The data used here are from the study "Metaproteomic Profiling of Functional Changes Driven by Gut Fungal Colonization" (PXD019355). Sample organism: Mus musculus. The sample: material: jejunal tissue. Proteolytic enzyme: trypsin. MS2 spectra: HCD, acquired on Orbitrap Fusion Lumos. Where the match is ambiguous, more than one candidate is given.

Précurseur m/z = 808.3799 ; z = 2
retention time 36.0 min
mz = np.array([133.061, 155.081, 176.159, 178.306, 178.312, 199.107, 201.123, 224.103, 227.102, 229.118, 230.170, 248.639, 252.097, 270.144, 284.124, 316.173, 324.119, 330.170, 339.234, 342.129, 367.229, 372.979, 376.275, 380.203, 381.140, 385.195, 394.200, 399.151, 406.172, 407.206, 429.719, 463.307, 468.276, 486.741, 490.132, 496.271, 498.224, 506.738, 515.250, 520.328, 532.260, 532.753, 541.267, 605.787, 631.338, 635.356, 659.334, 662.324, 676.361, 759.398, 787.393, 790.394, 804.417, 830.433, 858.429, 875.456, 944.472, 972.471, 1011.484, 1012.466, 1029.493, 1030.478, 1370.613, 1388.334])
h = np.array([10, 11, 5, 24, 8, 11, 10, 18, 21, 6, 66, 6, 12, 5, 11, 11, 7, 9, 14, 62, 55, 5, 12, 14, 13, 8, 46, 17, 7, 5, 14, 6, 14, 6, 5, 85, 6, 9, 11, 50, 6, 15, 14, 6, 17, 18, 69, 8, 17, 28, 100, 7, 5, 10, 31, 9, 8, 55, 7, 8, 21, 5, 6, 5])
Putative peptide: [TMT6plex]-HEYQANGPEDLN 99%
Calculated monoisotopic mass: 1614.7477 Da
Error: -1.5 ppm
Intensity explained: 65%
Cleavages seen: 9 of 11
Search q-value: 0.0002
Protein match: Destrin (Dstn, Q9R0P5)
Residues: 133-144
Protein's organism: Mus musculus
Neutral mass: 1614.745 Da
Cleavage: one end was not made by the enzyme
Order not shown by the fragments: P8-D10
Ion assignments: y1 (133.06), internal GP (155.08), internal PE-CO (199.11), internal PE (227.10), y2-NH3 (229.12), tag ion (230.17), internal GPE (284.12), internal PED-H2O (324.12), a1 (339.23), internal PED (342.13), b1 (367.23), internal GPED (399.15), a2 (468.28), b6++ (486.74), b2 (496.27), b7-NH3++ (506.74), b7++ (515.25), a3 (631.34), b3 (659.33), a4 (759.40), b4 (787.39), a5 (830.43), b5 (858.43), a6 (944.47), b6 (972.47), b7-H2O (1011.48), b7-NH3 (1012.47), b7 (1029.49), b10 (1370.61)